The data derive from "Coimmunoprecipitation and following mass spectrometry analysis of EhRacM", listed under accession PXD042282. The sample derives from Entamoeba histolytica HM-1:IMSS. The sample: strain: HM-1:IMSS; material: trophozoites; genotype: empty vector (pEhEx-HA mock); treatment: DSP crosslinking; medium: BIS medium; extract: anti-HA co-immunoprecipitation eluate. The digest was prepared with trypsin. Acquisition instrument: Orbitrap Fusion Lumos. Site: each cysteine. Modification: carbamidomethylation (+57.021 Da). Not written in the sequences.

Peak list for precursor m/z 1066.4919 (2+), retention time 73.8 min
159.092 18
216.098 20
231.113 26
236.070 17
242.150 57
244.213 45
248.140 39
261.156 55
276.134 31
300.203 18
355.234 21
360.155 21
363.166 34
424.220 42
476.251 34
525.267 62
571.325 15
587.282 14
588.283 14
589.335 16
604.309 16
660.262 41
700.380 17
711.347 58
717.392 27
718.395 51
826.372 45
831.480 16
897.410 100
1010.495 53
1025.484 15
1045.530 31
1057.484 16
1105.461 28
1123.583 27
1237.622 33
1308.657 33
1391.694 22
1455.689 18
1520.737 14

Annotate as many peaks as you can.
261.156 -> y2 +NK, 424.220 -> y3 +Y, 525.267 -> y4 +T, 711.347 -> y5 +W, 826.372 -> y6 +D, 897.410 -> y7 +A, 1010.495 -> y8 +I, 1123.583 -> y9 +L, 1237.622 -> y10 +N, 1308.657 -> y11 +A, 1455.689 -> y12 +M(ox), 276.134 -> b2 +QF, 1391.694 -> y12-CH4SO, 1520.737 -> y13-CH4SO, 360.155 -> b3-NH3, 660.262 -> b6-NH3, 1105.461 -> b10-NH3, 248.140 -> a2, 1057.484 -> precursor-H2O^2, 159.092 -> Imm-W

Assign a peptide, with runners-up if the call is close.
QFTGNEM(ox)ANLIADWTYNK (prob. 99%)

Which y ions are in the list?
y2, y3, y4, y5, y6, y7, y8, y9, y10, y11 and y12.

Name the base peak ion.
The peak at m/z 897.410 comes from y7, that is, the last 7 residues (ADWTYNK), charge 1+.

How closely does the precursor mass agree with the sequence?
The mass error is +0.6 ppm, as the calculated m/z is 1066.4913.